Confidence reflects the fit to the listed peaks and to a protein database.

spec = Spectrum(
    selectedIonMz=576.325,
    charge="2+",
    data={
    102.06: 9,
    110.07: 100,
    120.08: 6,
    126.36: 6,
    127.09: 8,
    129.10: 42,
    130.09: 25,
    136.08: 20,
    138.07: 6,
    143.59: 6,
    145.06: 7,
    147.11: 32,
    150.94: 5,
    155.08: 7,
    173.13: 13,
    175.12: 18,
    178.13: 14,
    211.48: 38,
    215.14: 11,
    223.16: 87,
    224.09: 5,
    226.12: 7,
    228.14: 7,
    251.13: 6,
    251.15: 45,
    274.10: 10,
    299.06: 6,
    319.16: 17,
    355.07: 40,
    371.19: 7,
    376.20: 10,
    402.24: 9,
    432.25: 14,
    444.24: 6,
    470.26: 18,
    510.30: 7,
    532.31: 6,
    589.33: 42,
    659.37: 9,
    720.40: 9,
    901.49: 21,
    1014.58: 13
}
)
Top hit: HIE[Methyl]VQVIGDK (prob. 90%)
Mods: methylation on E3 | Elemental formula: C51H86N14O16 | Theoretical neutral mass: 1150.6346 Da | Matched intensity: 59% | Bond coverage: 6 of 9 | Protein: Pyruvate carboxylase (pyc, Q9KWU4) | Protein positions: 213-222 | Measured neutral mass: 1150.635 Da | Order not fixed by the main ion series: E3-V4, Q5-V6, G8-D9
Fragment matches:
110.07  Imm-H
129.10  y1-H2O
130.09  y1-NH3
147.11  y1
223.16  a2
228.14  VQ internal
251.15  b2
319.16  y3
371.19  E[Methyl]VQ internal
376.20  b3-H2O
432.25  y4
470.26  E[Methyl]VQV internal
659.37  y6
720.40  b6
901.49  y8
1014.58  y9

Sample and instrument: The sample originates from Bacillus subtilis subsp. subtilis str. 168. Cleavage enzyme: trypsin. Instrument for these spectra: Q Exactive.